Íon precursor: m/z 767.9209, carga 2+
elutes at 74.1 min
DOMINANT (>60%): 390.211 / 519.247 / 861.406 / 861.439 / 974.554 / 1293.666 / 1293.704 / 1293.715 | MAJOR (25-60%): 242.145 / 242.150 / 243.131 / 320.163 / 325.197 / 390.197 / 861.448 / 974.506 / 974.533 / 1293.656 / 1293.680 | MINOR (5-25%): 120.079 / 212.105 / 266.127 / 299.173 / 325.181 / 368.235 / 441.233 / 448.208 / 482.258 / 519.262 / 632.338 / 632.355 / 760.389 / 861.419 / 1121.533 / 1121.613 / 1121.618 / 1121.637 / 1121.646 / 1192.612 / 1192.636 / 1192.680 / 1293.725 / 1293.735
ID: LQTAFLTQIESQR
Certainty: 0.99
Modified residues: none; Chemical formula: C67H111N19O22; Error: +7.9 ppm; Share of listed intensity explained: 34%; Bonds covered: 9 of 12; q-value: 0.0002; Protein: Small ribosomal subunit protein uS3c (rps3, Q08365); Residues: 571-583; Organism: Chlamydomonas reinhardtii; Precursor neutral mass: 1533.827 Da; Residues whose order the peaks leave open: L1-Q2, S11-R13
Ion assignments: 120.079 -> immonium F; 242.150 -> b2; 320.163 -> int. TAF; 325.181 -> b3-H2O; 390.211 -> y3; 519.247 -> y4; 632.338 -> y5; 760.389 -> y6; 861.439 -> y7; 974.533 -> y8; 1121.613 -> y9; 1192.636 -> y10; 1293.680 -> y11

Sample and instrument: Organism: Chlamydomonas reinhardtii. Proteins were digested with trypsin. The instrument used was TripleTOF 5600.